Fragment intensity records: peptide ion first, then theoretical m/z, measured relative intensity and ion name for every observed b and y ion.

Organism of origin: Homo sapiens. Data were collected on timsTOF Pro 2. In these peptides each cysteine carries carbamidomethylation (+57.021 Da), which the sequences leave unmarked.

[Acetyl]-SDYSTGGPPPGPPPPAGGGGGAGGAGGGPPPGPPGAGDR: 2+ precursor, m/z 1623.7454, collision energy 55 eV
347.167	68	y3+
572.279	100	y6+
669.331	33	y7+
710.263	35	b7+
807.316	86	b8+
823.406	63	y9+
904.368	58	b9+
920.458	42	y10+
1017.511	98	y11+
1058.443	45	b11+
1074.533	39	y12+
1131.554	65	y13+
1155.495	15	b12+
1188.576	50	y14+
1316.634	86	y16+
1349.601	21	b14+
1373.656	58	y17+
1444.693	8	y18+
1501.714	42	y19+
1615.757	62	y21+

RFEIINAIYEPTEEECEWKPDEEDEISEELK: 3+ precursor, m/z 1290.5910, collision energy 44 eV
389.239	100	y3+
605.314	61	y5+
847.441	45	y7+
873.907	52	y14++
957.552	27	b8+
1220.553	94	y10+
1432.633	63	y12+

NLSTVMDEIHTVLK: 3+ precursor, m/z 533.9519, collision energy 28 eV
460.313	47	y4+
477.766	73	y8++
543.287	88	y9++
592.821	89	y10++
597.372	100	y5+
643.345	52	y11++
686.861	57	y12++
710.456	34	y6+
839.499	38	y7+
954.525	15	y8+
1085.566	28	y9+

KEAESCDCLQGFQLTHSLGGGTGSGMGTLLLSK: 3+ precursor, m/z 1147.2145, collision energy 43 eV
458.225	47	b4+
460.313	75	y4+
573.397	39	y5+
705.287	19	b6+
731.466	10	y7+
768.409	71	y17++
820.314	30	b7+
836.938	78	y18++
862.507	27	y8+
887.462	61	y19++
944.004	52	y20++
952.917	57	b16++
980.345	56	b8+
996.433	21	b17++
1052.975	59	b18++
1063.582	84	y11+
1081.486	45	b19++
1081.567	79	y22++
1093.429	35	b9+
1109.996	100	b20++
1110.078	46	y23++
1164.629	44	y12+
1174.107	50	y24++
1217.542	24	b23++
1221.487	49	b10+
1310.665	28	y26++
1425.577	16	b12+
1603.749	52	b31++

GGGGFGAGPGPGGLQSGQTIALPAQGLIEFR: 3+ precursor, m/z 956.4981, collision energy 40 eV
376.162	11	b5+
433.183	24	b6+
451.230	40	y3+
467.261	23	y8++
504.220	45	b7+
515.788	26	y9++
561.242	16	b8+
564.314	26	y4+
607.848	48	y11++
715.316	19	b10+
734.420	24	y6+
812.369	46	b11+
862.478	23	y7+
869.390	30	b12+
926.411	14	b13+
933.515	23	y8+
1030.568	100	y9+
1039.496	24	b14+
1077.089	42	y21++
1105.600	42	y22++
1143.652	19	y10+
1154.126	21	y23++
1167.554	22	b15+
1182.637	17	y24++
1214.689	38	y11+
1327.773	17	y12+
1540.714	30	b19+
1700.933	19	y16+

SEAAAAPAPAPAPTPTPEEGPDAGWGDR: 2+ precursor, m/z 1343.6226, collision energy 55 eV
347.167	53	y3+
430.193	63	b5+
501.230	77	b6+
661.305	54	y6+
669.320	51	b8+
837.410	37	b10+
1005.500	59	b12+
1059.449	37	y10+
1483.645	100	y14+
1681.745	32	y16+

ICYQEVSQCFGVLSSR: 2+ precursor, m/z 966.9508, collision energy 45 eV
262.151	27	y2+
274.122	23	b2+
349.183	39	y3+
437.185	46	b3+
462.267	100	y4+
561.336	22	y5+
565.244	56	b4+
618.357	59	y6+
694.286	67	b5+
765.425	61	y7+
793.355	46	b6+
880.387	14	b7+
925.456	66	y8+
1008.445	16	b8+
1053.515	33	y9+
1140.547	55	y10+
1168.476	11	b9+
1239.615	20	y11+
1315.545	27	b10+
1368.658	29	y12+
1372.566	18	b11+
1496.716	10	y13+

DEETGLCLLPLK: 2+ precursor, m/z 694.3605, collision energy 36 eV
245.077	76	b2+
357.250	56	y3+
374.119	100	b3+
470.334	92	y4+
583.418	64	y5+
743.448	79	y6+
805.303	10	b7+
856.532	61	y7+
913.554	92	y8+
918.387	97	b8+
1014.602	100	y9+
1143.644	53	y10+